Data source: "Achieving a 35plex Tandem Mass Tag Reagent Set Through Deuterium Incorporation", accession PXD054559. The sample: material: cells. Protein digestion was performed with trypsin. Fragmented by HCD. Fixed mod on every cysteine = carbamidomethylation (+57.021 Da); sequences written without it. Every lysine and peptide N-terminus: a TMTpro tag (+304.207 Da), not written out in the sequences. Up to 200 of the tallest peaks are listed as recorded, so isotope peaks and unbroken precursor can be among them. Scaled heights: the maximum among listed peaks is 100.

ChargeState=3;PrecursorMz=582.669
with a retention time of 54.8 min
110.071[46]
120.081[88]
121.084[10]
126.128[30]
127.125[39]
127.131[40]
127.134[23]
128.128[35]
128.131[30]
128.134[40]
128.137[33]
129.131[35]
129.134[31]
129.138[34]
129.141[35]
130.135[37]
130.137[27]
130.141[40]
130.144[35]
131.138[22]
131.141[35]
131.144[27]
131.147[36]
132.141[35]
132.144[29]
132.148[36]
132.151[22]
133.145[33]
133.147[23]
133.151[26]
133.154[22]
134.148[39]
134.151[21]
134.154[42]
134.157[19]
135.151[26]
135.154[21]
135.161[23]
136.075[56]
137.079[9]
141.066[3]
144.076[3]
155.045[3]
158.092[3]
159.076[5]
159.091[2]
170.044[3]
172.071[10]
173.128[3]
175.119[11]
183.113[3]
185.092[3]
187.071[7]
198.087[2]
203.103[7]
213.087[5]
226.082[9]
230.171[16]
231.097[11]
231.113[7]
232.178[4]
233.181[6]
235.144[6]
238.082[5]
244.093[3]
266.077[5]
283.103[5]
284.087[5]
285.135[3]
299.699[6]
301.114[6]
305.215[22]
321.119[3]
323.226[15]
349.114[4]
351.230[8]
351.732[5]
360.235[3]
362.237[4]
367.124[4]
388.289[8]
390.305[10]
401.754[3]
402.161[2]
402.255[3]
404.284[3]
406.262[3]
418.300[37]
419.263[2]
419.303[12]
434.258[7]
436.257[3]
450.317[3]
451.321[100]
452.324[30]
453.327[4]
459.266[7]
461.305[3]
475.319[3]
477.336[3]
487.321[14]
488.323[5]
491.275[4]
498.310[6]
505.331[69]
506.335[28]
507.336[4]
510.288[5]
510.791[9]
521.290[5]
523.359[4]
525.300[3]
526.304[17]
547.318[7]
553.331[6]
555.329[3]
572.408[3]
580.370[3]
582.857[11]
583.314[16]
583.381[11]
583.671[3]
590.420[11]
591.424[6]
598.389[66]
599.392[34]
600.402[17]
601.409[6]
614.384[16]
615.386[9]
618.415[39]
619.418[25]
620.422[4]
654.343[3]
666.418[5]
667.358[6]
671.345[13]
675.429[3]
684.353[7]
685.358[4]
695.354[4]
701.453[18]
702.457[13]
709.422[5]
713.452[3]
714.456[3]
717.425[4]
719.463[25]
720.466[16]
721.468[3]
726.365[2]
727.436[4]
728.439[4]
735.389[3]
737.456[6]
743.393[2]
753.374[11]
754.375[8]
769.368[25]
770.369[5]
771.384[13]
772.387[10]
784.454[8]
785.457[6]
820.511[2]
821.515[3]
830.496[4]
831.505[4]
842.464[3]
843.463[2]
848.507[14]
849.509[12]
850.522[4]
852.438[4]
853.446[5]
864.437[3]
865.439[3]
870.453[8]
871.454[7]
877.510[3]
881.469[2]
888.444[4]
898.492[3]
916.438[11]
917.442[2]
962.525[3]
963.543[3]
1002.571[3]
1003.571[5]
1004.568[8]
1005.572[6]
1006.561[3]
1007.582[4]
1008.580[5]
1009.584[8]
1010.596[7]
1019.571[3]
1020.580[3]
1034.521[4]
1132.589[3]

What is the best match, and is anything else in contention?
LSITENGEFK
Reliability: 0.99

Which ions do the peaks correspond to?
y1: 451.321
y2: 598.389
y2²⁺: 299.699
y3: 727.436
y4: 784.454
y5: 898.492
b1: 418.300
b2: 505.331
b3: 618.415
b4: 719.463
b5: 848.507
b7: 1019.571
y3-H2O: 709.422
y5-NH3: 881.469
b2-H2O: 487.321
b4-H2O: 701.453
b5-H2O: 830.496
a1: 390.305
a2: 477.336
a3: 590.420
a5: 820.511
int. NG-CO: 144.076
int. GE-CO: 159.076
int. NG: 172.071
int. GE: 187.071
int. TE-CO: 203.103
int. TE-H2O: 213.087
int. EN-H2O: 226.082
int. TE: 231.097
int. EN: 244.093
int. ENG-H2O: 283.103
int. ENG: 301.114
int. TENG: 402.161
imm(F): 120.081
whole tag: 305.215
tag reporter: 126.128
tag reporter: 127.125
tag reporter: 127.131
tag reporter: 127.134
tag reporter: 128.128
tag reporter: 128.131
tag reporter: 128.134
tag reporter: 128.137
tag reporter: 129.131
tag reporter: 129.134
tag reporter: 129.138
tag reporter: 129.141
tag reporter: 130.135
tag reporter: 130.137
tag reporter: 130.141
tag reporter: 130.144
tag reporter: 131.138
tag reporter: 131.141
tag reporter: 131.144
tag reporter: 131.147
tag reporter: 132.141
tag reporter: 132.144
tag reporter: 132.148
tag reporter: 132.151
tag reporter: 133.145
tag reporter: 133.147
tag reporter: 133.151
tag reporter: 133.154
tag reporter: 134.148
tag reporter: 134.151
tag reporter: 134.154
tag reporter: 134.157
tag reporter: 135.151
tag reporter: 135.154
tag reporter: 135.161
imm(F)+i: 121.084
b1+i: 419.303
y1+i: 452.324
y1+2i: 453.327
b2-H2O+i: 488.323
b2+i: 506.335
b2+2i: 507.336
a3+i: 591.424
y2+i: 599.392
b3+i: 619.418
b3+2i: 620.422
b4-H2O+i: 702.457
b4+i: 720.466
b4+2i: 721.468
y4+i: 785.457
b5-H2O+i: 831.505
b5+i: 849.509

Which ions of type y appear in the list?
y1, y2, y3, y4 and y5.

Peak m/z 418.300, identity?
m/z 418.300 is b1: the first residue (L), charge 1+.

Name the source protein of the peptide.
Ras GTPase-activating protein nGAP (RASAL2, Q9UJF2), residues 1126 to 1135.